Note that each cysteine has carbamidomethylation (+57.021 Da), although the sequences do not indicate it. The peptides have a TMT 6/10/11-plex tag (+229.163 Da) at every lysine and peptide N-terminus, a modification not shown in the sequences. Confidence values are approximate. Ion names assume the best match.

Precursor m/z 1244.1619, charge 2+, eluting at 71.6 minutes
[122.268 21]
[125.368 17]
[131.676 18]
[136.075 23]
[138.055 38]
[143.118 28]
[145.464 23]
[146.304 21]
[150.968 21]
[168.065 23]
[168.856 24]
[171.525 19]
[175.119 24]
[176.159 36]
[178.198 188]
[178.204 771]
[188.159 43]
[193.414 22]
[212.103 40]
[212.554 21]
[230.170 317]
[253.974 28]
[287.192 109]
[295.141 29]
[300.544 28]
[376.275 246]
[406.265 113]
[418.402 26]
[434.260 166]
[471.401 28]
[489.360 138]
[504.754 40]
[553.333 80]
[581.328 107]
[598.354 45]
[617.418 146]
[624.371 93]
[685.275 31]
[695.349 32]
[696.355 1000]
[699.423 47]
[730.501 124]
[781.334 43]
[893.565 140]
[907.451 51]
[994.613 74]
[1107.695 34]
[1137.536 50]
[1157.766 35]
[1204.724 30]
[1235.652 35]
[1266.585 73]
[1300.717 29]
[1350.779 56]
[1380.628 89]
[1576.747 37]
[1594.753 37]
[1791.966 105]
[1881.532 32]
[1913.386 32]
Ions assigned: 136.075 = Y immonium | 212.103 = internal PN | 230.170 = tag ion | 287.192 = b1 | 376.275 = y1 | 406.265 = a2 | 434.260 = b2 | 489.360 = y2 | 553.333 = a3 | 581.328 = b3 | 617.418 = y3 | 685.275 = internal PNTEEN | 696.355 = b4 | 730.501 = y4 | 893.565 = y5 | 907.451 = b6 | 994.613 = y6 | 1107.695 = y7 | 1137.536 = b8 | 1235.652 = precursor-NH3 2+ | 1266.585 = b9 | 1350.779 = y9 | 1380.628 = b10 | 1576.747 = b12-H2O | 1594.753 = b12 | 1791.966 = y13
Rank 1: GFFDPNTEENLTYLQLK - 99%
Mods: only the fixed ones | Calculated monoisotopic mass: 2486.3099 Da | Share of listed intensity explained: 64% | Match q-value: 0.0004 | Observed mass: 2486.309 Da | Order not shown by the fragments: P5-N6, T7-E8

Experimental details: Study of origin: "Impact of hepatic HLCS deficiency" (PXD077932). Species: Mus musculus. Recorded for this sample: run type: fraction series; material: liver; genotype: Hlcs floxed; time: 24 h fasted; tmt mix: eGFP-injected control and iCre-injected Hlcs liver knockout; fraction: 9. The protease here was trypsin. Run on Orbitrap Fusion Lumos, fragmented with HCD.